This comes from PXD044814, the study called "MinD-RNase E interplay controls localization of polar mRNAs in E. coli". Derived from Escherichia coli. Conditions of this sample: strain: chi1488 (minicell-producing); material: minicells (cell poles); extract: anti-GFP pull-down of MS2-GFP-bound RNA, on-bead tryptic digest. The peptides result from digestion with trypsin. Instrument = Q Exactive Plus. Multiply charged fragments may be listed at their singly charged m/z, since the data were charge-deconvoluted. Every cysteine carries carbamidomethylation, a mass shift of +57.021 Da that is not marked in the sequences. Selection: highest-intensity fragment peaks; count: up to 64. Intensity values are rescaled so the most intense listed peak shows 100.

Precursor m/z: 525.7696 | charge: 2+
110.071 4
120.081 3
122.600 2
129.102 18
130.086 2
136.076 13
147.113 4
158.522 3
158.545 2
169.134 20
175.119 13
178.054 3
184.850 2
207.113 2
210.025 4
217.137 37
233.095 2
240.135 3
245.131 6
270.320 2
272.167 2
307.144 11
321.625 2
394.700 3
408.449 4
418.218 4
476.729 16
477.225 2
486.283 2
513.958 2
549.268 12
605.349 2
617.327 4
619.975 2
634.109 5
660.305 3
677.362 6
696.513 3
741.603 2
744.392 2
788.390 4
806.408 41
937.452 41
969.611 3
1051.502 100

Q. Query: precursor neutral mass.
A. 1049.525 Da [(m/z − 1.00728) × 2].

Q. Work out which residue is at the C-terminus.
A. K, that is, lysine.

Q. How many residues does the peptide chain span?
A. 8 residues.

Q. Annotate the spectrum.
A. y1 147.11; y2 307.14; y4 549.27; y5 677.36; y6 806.41; y7 937.45; b2 245.13; b6 744.39; y1-H2O 129.10; y1-NH3 130.09; y6-H2O 788.39; y6-H2O²⁺ 394.70; a2 217.14

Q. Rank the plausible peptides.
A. LMEKLECK
Probability: 99%